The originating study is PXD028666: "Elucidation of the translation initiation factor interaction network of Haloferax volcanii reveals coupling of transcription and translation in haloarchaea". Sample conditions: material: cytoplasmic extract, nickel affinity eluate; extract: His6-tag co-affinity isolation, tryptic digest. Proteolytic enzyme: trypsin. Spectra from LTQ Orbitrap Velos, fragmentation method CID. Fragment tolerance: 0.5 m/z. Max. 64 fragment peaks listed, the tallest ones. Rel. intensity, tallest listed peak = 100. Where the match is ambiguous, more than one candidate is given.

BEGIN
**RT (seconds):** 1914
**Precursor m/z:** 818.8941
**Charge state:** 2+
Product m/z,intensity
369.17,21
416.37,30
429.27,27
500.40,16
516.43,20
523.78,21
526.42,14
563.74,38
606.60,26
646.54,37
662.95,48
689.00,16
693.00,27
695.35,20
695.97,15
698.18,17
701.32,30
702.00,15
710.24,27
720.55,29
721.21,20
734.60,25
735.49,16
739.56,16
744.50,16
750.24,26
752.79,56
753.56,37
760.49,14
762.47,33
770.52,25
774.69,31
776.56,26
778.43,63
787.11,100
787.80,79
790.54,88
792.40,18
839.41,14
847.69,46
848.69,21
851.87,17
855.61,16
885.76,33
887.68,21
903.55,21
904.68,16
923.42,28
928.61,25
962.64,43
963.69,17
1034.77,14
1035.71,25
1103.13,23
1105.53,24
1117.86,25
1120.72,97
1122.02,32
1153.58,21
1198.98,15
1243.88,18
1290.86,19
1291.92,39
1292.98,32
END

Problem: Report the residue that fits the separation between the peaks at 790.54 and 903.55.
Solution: Observed 113.01, residue mass 113.08, matched to leucine or isoleucine (L/I).

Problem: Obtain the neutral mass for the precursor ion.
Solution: The neutral mass is 1635.774 Da, from (m/z − 1.00728) × 2.

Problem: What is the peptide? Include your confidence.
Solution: M[+15.9949]AQGLSADIKTKQDD [0.99]

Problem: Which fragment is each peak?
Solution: {"b5-NH3": 500.40, "y5": 606.60, "y13^2": 710.24, "y6": 734.60, "b14^2": 752.79, "b8": 790.54, "y7": 847.69, "y7 M+1": 848.69, "b9": 903.55, "y8": 962.64, "y8 M+1": 963.69, "y10": 1120.72, "b12-NH3": 1243.88, "y12": 1290.86}